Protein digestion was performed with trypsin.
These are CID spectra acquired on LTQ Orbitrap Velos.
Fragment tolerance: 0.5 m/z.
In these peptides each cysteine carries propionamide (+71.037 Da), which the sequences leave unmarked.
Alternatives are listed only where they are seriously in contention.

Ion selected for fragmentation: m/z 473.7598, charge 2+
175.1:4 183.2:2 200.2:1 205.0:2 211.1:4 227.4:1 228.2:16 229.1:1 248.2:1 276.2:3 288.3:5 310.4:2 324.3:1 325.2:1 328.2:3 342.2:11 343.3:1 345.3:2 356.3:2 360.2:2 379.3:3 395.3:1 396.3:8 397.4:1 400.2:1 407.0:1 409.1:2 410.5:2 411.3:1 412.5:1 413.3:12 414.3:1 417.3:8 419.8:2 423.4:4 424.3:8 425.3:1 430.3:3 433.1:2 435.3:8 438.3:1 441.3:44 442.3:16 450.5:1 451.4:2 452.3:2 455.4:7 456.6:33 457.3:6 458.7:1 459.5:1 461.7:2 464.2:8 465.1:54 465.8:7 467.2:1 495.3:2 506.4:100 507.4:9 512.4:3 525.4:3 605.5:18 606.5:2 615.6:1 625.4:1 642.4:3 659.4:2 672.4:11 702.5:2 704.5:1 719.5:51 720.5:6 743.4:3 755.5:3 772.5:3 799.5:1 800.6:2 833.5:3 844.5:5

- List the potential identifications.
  {"LNNVAM(ox)IR": "99%"}

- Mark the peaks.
  y1 = 175.1, b2-NH3 = 211.1, b2 = 228.2, y2 = 288.3, b3 = 342.2, y6++ = 360.2, a4 = 413.3, y3-H2O or y7++ = 417.3, b4-H2O = 423.4, b4-NH3 = 424.3, b4-NH3 13C = 425.3, y3 = 435.3, b4 = 441.3, b4 13C = 442.3, prec-H2O++ = 465.1, y4 = 506.4, y4 13C = 507.4, b5 = 512.4, y5 = 605.5, y5 13C = 606.5, b6-NH3 = 642.4, b6 = 659.4, y6 = 719.5, y6 13C = 720.5, b7-NH3 = 755.5, b7 = 772.5, y7 = 833.5

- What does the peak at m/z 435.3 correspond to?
  At m/z 435.3: y3, corresponding to the last 3 residues (MIR), charge 1+.

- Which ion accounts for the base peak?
  The peak at m/z 506.4 comes from y4, that is, the last 4 residues (AMIR), charge 1+.

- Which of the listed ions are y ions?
  y1, y2, y3, y4, y5, y6 and y7.

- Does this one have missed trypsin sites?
  No, none.